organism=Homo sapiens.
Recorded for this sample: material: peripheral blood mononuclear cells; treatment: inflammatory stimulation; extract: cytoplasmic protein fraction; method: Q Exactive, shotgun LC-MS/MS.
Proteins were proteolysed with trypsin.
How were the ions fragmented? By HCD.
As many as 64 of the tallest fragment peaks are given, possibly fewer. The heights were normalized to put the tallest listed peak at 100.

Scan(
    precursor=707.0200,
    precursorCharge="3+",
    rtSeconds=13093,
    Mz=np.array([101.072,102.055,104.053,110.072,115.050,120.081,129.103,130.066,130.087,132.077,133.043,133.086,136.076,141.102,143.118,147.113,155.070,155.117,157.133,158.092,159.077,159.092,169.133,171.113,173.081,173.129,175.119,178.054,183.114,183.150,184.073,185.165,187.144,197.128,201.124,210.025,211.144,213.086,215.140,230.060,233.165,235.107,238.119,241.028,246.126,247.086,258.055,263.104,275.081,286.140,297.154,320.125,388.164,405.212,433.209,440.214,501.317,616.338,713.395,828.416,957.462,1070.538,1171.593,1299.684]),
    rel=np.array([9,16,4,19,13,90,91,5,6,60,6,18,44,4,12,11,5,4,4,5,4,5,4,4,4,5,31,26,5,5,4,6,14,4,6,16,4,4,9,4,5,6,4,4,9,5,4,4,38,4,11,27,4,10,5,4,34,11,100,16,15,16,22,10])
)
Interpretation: NC[+57.0215]IGDFLKTLEDPDLNVR (0.99)
Mods: carbamidomethylation on C2; Molecular formula: C91H147N25O31S; Matched intensity: 54%; Bond coverage: 11 of 17; From protein: Cullin-associated NEDD8-dissociated protein 1 (CAND1, Q86VP6); Species: Homo sapiens; Measured neutral mass: 2118.038 Da
What each peak is: y1 +R (175.119); y4 +LNV (501.317); y5 +D (616.338); y6 +P (713.395); y7 +D (828.416); y8 +E (957.462); y9 +L (1070.538); y10 +T (1171.593); y11 +K (1299.684); b2 +NC[+57.0215] (275.081); b3 +I (388.164); y1-17 (158.092); b2-17 (258.055); a2 (247.086); internal-IG-28 (143.118); internal-IG (171.113); internal-TL-28 (187.144); internal-TL-18 (197.128); internal-DP (213.086); internal-TL (215.140); internal-DF-28 (235.107); internal-DF (263.104); internal-IGD (286.140); internal-GDF (320.125); internal-IGDF (433.209); internal-PDLN (440.214); immonium E (102.055); immonium F (120.081); immonium C(cam) (133.043)